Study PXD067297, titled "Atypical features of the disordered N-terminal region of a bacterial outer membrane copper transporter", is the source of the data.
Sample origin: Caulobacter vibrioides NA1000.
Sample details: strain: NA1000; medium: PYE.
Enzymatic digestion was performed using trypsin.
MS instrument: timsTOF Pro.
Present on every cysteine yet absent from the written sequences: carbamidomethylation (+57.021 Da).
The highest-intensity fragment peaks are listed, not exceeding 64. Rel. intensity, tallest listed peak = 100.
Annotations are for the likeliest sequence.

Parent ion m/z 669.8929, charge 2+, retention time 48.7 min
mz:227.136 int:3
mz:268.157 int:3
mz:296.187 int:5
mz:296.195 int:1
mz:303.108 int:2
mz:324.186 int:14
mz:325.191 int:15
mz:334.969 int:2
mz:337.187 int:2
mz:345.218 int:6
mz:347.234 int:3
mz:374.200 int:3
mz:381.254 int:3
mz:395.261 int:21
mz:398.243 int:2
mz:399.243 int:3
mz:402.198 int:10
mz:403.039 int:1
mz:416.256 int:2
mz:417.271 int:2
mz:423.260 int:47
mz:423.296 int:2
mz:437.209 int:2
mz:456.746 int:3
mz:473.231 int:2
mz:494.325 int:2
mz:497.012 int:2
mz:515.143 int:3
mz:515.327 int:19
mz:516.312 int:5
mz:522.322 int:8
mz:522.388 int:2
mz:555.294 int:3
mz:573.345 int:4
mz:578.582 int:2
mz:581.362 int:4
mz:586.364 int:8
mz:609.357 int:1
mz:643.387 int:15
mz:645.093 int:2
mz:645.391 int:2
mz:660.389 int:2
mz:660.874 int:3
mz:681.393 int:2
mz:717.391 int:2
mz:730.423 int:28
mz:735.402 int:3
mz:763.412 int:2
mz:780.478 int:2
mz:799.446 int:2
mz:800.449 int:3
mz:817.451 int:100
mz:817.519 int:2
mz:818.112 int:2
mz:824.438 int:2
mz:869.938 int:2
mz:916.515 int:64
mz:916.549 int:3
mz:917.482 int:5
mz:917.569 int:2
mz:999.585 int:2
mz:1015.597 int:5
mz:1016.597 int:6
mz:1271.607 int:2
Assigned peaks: y3 (345.218), y4 (416.256), y5 (515.327), y6 (586.364), y7 (643.387), y8 (730.423), y9 (817.451), y10 (916.515), y11 (1015.597), b3 (324.186), b4 (423.260), b5 (522.322), b6 (609.357), b9 (824.438), y4-NH3 (399.243), y9-H2O (799.446), b8-H2O (735.402), a3 (296.195), a4 (395.261), a6 (581.362), precursor-H2O 2+ (660.874), y11 isotope (1016.597)
Candidate peptides:
1. [Gln->pyro-Glu]-QVLVVSSGAVALGR (very strong, 99%)
Elemental formula: C59H103N17O18
Error: +3.4 ppm
Source protein: Glutamate 5-kinase (proB, B8GYI6)
Position in protein: 53-66
Species: Caulobacter vibrioides